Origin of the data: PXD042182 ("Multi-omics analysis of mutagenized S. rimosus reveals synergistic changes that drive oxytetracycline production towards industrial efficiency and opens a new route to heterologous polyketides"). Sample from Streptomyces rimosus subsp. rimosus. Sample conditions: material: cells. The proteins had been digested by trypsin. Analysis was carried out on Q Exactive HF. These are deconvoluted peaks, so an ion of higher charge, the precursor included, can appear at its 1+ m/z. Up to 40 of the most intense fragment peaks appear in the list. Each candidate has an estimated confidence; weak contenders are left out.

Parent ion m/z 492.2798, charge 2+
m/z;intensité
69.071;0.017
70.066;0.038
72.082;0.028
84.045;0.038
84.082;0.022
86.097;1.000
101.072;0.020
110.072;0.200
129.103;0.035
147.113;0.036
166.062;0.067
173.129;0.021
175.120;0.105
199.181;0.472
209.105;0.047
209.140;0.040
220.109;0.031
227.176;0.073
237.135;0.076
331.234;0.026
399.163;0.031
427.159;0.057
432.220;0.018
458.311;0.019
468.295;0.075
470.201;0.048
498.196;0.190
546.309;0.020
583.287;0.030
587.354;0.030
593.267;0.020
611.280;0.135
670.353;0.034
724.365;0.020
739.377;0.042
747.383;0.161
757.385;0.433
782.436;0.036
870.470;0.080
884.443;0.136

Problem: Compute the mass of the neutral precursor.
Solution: (m/z − 1.00728) × 2 = 982.545 Da.

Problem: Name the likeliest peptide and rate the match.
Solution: IISSDHALK [0.99]

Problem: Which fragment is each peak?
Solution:
84.082 immonium K-NH3
86.097 immonium L/I
110.072 immonium H
129.103 y1-H2O
147.113 y1
199.181 a2
209.105 int HA
227.176 b2
331.234 y3
427.159 int SSDH
468.295 y4
670.353 y6
724.365 b7
739.377 y7-H2O
757.385 y7
870.470 y8

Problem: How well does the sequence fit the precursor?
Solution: Computed m/z 492.2796, giving +0.3 ppm error.